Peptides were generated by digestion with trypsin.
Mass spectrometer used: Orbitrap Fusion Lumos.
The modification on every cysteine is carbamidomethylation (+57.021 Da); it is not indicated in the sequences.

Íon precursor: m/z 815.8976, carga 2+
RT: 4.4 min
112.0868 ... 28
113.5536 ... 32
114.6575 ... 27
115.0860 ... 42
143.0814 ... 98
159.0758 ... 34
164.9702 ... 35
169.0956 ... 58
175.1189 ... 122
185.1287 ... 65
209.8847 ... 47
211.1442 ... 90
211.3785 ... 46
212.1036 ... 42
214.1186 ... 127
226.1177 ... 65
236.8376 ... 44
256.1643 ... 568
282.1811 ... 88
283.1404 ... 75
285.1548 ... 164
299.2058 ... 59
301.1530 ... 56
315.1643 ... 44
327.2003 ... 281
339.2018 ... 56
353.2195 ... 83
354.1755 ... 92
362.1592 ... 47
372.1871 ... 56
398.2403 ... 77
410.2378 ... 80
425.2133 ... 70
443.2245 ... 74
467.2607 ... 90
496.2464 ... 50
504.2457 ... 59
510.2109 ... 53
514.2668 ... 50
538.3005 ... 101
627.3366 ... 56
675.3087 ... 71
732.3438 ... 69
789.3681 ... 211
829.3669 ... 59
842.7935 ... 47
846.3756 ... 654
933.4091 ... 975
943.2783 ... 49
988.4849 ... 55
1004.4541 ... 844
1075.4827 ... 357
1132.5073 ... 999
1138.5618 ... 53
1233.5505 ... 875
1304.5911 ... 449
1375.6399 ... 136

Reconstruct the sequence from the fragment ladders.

Neutral mass 1629.781 Da (precursor m/z 815.8976, 2+).

y ions: C-terminus first, starting mass water plus a proton (19.018):
y1 175.1189: +156.1011 = R
y? 504.2457: +329.1268 = a gap that this step does not resolve
y? 675.3087: +171.0630 = a gap that could be G + N
y? 732.3438: +57.0351 = G
y? 789.3681: +57.0243 = G
y? 846.3756: +57.0075 = G
y? 933.4091: +87.0335 = S
y? 1004.4541: +71.0450 = A
y? 1075.4827: +71.0286 = A
y? 1132.5073: +57.0246 = G
y? 1233.5505: +101.0432 = T
y? 1304.5911: +71.0406 = A
y? 1375.6399: +71.0488 = A
Step from the last y ion to MH+: 255.15 = a gap that this step does not resolve

b ladder (N-terminus first), start = proton (1.007):
b2 143.0814: +142.0741 = maybe A + A
b3 256.1643: +113.0829 = L/I
b4 327.2003: +71.0360 = A
b5 398.2403: +71.0400 = A
b? 627.3366: +229.0963 = a gap that could be Q + T

Sequence with mass gaps: [gap 142.0741]LAATGAASGGG[gap 171.0630][gap 329.1268]R. Any L could be I.

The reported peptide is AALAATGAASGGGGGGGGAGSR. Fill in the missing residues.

142.0741 Da is AA, whose residues add up to 142.074.
171.0630 Da is GGG, whose residues add up to 171.064.
329.1268 Da is GGAGS, whose residues add up to 329.134.
Its calculated mass is 1629.782 Da, and the precursor gives 1629.781.

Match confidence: almost certain
Marked peaks: y1 175.1189 | y6 504.2457 | y9 675.3087 | y10 732.3438 | y11 789.3681 | y12 846.3756 | y13 933.4091 | y14 1004.4541 | y15 1075.4827 | y16 1132.5073 | y17 1233.5505 | y18 1304.5911 | y19 1375.6399 | b2 143.0814 | b3 256.1643 | b4 327.2003 | b5 398.2403 | b8 627.3366 | y12-NH3 829.3669 | b7-H2O 538.3005 | a2 115.0860 | a4 299.2058 | TG internal 159.0758 | AL internal 185.1287 | immonium R-NH3 112.0868